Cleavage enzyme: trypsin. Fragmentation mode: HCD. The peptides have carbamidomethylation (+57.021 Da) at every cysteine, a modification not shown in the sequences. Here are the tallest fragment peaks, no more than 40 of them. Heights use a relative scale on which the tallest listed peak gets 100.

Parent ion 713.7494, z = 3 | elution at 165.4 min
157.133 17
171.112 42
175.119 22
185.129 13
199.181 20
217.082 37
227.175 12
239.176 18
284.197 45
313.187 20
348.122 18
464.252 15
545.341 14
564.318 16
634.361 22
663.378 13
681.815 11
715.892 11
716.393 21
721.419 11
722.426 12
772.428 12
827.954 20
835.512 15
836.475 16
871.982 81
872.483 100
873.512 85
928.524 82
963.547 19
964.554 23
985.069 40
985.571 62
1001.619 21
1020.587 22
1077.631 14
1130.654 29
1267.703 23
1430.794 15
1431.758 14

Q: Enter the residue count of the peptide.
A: 18 residues.

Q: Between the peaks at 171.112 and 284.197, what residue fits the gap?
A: A residue mass of 113.084, that of leucine or isoleucine (L/I), matches the observed gap of 113.085.

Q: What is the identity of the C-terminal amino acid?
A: R, that is, arginine.

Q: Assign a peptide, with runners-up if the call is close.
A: VAILAQLYHEKPLVFLER
Confidence: near certain, 99%

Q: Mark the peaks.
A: 157.13 int. AI-28, 171.11 b2, 175.12 y1, 185.13 int. AI, 199.18 int. IL-28, 227.18 int. IL, 284.20 b3, 313.19 int. LAQ, 564.32 y4, 634.36 y10(2+), 663.38 y5, 715.89 y11(2+), 772.43 y12(2+), 827.95 y13-17(2+), 836.48 y13(2+), 871.98 y14(2+), 872.48 y14(2+) iso1, 873.51 y7, 928.52 y15(2+), 985.07 y16(2+), 985.57 y16(2+) iso1, 1001.62 y8, 1020.59 y17(2+), 1130.65 y9, 1267.70 y10, 1430.79 y11